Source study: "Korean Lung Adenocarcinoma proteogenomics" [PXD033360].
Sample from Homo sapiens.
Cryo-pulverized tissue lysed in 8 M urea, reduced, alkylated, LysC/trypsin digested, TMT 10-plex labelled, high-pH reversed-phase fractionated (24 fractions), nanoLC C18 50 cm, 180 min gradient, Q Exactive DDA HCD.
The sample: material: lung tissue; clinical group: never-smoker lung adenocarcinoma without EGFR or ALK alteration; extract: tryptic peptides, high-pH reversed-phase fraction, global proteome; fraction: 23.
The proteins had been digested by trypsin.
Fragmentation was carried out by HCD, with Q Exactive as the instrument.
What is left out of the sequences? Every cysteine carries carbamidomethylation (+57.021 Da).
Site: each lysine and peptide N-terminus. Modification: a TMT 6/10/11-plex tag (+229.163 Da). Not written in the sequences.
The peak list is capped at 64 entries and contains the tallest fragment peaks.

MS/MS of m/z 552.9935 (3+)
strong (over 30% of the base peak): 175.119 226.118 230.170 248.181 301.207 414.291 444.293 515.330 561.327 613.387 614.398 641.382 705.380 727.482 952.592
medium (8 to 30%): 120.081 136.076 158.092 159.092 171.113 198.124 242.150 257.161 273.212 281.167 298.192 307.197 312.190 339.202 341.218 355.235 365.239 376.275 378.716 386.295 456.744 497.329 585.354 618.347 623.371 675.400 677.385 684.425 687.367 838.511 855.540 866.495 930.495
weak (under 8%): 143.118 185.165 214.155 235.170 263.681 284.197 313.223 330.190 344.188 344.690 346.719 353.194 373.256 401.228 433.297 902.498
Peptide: ALM[Oxidation]GSPQLVAAVVR, secure, 99%
Modified residues: oxidation on M3; Formula: C70[13C]4H130N19[15N]O20S; Matched intensity: 74%; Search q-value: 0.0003; Source protein: Junction plakoglobin (JUP, P14923); Measured neutral mass: 1655.959 Da; Residues whose order the peaks leave open: none
Peak assignments: 143.118: int. VA-CO, 158.092: y(1)-NH3+, 171.113: int. VA, 175.119: y(1)+, 198.124: int. PQ-CO, 214.155: int. QL-CO, 226.118: int. PQ, 230.170: whole tag, 242.150: int. QL, 257.161: y(2)-NH3+, 273.212: a(1)+, 284.197: int. LVA, 301.207: b(1)+, 339.202: int. PQL, 341.218: int. QLV, 355.235: int. LVAA, 373.256: y(3)+, 386.295: a(2)+, 414.291: b(2)+, 444.293: y(4)+, 497.329: b(3)-CH4SO+, 515.330: y(5)+, 561.327: b(3)+, 614.398: y(6)+, 618.347: b(4)+, 641.382: b(5)-CH4SO+, 677.385: a(5)+, 687.367: b(5)-H2O+, 705.380: b(5)+, 727.482: y(7)+, 838.511: y(8)-NH3+, 855.540: y(8)+, 866.495: b(7)-CH4SO+, 902.498: a(7)+, 930.495: b(7)+, 952.592: y(9)+